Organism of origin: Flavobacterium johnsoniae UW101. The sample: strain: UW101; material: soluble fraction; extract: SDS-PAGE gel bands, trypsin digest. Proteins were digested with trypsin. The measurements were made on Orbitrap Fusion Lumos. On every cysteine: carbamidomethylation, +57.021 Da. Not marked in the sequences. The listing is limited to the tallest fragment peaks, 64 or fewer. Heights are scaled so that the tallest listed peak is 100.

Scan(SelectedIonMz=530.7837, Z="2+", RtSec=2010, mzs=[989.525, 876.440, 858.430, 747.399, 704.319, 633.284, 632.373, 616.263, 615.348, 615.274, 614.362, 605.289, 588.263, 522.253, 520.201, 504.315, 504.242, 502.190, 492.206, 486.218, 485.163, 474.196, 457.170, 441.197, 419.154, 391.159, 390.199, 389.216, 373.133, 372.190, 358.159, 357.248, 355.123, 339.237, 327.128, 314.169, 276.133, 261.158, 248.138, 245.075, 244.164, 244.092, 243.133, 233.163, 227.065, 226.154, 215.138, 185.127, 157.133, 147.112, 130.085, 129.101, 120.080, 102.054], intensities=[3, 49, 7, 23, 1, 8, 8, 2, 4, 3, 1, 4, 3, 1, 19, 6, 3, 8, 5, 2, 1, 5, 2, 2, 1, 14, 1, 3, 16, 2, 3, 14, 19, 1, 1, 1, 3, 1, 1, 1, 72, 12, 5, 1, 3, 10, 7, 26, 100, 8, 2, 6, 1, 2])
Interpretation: ALEDQFLPK 0.99
Elemental formula: C49H77N11O15 | Mass error: -6.8 ppm | Matched intensity: 90% | Bond coverage: 8 of 8 | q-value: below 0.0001 | Organism: Flavobacterium johnsoniae
Ion assignments:
imm E	102.054
imm F	120.080
y1-H2O	129.101
y1-NH3	130.085
y1	147.112
a2	157.133
b2	185.127
int(LE-CO)	215.138
y2-H2O	226.154
int(ED-H2O)	227.065
int(FL-CO)	233.163
int(LE)	243.133
int(DQ)	244.092
y2	244.164
int(ED)	245.075
int(QF-CO)	248.138
int(FL)	261.158
int(QF)	276.133
b3	314.169
y3-H2O	339.237
int(EDQ-H2O)	355.123
y3	357.248
int(LED)	358.159
int(EDQ)	373.133
int(QFL)	389.216
int(DQF)	391.159
int(LEDQ)	486.218
int(DQFL)	504.242
y4	504.315
int(EDQF)	520.201
y5-NH3	615.348
y5	632.373
b6	704.319
y6	747.399
y7-H2O	858.430
y7	876.440
y8	989.525